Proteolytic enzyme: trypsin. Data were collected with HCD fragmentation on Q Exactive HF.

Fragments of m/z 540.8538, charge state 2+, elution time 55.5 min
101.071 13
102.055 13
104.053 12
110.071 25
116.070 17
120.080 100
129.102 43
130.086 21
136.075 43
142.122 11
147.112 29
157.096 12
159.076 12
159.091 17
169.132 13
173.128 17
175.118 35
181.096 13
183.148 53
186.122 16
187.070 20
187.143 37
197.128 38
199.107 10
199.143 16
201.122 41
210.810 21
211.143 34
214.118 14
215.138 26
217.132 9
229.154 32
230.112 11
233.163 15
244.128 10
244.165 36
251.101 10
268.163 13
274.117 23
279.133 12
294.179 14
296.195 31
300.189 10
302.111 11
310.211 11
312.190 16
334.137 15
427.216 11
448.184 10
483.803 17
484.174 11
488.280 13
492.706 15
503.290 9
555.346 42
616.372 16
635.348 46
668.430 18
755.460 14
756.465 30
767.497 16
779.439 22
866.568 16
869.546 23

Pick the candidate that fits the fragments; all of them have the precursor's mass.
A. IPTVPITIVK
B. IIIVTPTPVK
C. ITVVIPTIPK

Answer: C
Matching the b and y ions to the spectrum gives 3 for A, 1 for B and 7 for C.

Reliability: 0.99
Ions assigned: y1-H2O (129.102), y1-NH3 (130.086), y1 (147.112), a2 (187.143), b2-H2O (197.128), b2 (215.138), y2 (244.165), int. IPT-H2O (294.179), b3-H2O (296.195), int. TVV (300.189), int. VIP (310.211), int. IPT (312.190), y5 (555.346), y6 (668.430), y7 (767.497), y8 (866.568)